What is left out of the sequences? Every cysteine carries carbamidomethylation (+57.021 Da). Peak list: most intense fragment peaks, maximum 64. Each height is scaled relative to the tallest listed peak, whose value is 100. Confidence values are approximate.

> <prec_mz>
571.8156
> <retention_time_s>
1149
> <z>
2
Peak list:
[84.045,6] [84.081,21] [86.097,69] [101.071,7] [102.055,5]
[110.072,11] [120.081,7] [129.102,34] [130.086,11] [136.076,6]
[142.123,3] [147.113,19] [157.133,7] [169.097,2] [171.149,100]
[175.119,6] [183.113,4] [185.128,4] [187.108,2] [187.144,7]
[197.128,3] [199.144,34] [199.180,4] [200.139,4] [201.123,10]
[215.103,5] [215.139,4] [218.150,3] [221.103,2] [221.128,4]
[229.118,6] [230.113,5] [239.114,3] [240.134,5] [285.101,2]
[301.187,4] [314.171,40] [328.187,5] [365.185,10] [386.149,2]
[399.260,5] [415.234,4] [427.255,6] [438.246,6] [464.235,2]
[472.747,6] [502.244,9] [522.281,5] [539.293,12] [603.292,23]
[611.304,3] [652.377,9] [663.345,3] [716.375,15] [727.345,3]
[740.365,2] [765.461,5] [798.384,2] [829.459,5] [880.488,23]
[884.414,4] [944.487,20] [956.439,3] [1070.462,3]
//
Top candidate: VVDLITHM(+15.99)AK
Estimated confidence: confident
Alternatives: none close
Modifications: oxidation on M8
Chemical formula: C50H87N13O15S
Monoisotopic mass: 1141.6165 Da
Share of listed intensity explained: 85%
Cleavages seen: 9 of 9
Protein's organism: Thermoclostridium stercorarium
Interpreted peaks:
y1: 147.113
y2: 218.150
y3: 365.185
y4: 502.244
y5: 603.292
y6: 716.375
y7: 829.459
y7(2+): 415.234
y8: 944.487
y8(2+): 472.747
y9(2+): 522.281
b2: 199.144
b3: 314.171
b4: 427.255
y1-H2O: 129.102
y1-NH3: 130.086
y2-H2O: 200.139
y2-NH3: 201.123
y3-CH4SO: 301.187
y4-CH4SO: 438.246
y5-CH4SO: 539.293
y6-CH4SO: 652.377
y7-CH4SO: 765.461
y8-CH4SO: 880.488
y8-NH3(2+): 464.235
a2: 171.149
a4: 399.260
internal VD-CO: 187.108
internal IT-CO: 187.144
internal IT-H2O: 197.128
internal VD: 215.103
internal IT: 215.139
internal TH-H2O: 221.103
internal DL: 229.118
internal TH: 239.114
internal HM(+15.99): 285.101
internal VDL: 328.187
internal THM(+15.99): 386.149
immonium K-NH3: 84.081
immonium L/I: 86.097
immonium H: 110.072

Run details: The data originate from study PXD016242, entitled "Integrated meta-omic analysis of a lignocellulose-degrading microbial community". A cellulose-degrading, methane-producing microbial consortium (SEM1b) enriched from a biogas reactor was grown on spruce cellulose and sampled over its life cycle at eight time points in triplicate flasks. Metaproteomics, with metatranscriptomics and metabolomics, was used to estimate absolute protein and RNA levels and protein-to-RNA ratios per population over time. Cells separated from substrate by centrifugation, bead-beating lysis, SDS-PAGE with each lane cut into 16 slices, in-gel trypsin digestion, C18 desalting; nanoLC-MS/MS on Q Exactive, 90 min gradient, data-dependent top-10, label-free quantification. The sample: organism: SEM1b microbial consortium (Ruminiclostridium thermocellum, Coprothermobacter proteolyticus, Methanothermobacter thermautotrophicus and others); material: cells from culture; medium: spruce cellulose medium; time: 23 h. Proteolysis was carried out with trypsin. The instrument was Q Exactive, and the fragmentation method was HCD.